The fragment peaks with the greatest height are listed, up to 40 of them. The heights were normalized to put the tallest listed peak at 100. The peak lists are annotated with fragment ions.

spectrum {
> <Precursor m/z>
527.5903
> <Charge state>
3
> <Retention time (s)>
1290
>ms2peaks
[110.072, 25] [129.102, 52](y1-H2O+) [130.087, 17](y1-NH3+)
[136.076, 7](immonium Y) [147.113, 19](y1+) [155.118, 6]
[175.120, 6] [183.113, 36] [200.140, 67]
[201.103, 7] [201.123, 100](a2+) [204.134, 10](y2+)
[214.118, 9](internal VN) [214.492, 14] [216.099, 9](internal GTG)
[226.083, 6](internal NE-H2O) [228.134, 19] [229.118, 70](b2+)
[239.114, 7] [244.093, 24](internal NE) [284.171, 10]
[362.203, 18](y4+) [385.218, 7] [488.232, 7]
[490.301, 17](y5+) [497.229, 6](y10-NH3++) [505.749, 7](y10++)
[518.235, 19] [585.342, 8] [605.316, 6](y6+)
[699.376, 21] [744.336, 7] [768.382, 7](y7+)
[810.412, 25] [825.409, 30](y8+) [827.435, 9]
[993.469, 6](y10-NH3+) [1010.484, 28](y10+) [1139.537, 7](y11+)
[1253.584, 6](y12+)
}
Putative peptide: VEVNEGQGYDKGTGK, 0.99
PTMs: none | Elemental formula: C66H105N19O26 | Mass error: +0.8 ppm | Explained intensity: 61% | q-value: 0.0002 | Observed mass: 1579.749 Da | Order not shown by the fragments: V1-E2, G6-Q7, G12-T13

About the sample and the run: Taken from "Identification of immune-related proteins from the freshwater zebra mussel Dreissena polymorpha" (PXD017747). Species: Dreissena polymorpha. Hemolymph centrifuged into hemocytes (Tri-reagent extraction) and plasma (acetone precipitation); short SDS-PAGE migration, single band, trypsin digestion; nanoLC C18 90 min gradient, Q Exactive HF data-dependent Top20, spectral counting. Proteolysis was carried out with trypsin. Spectrometer: Q Exactive HF.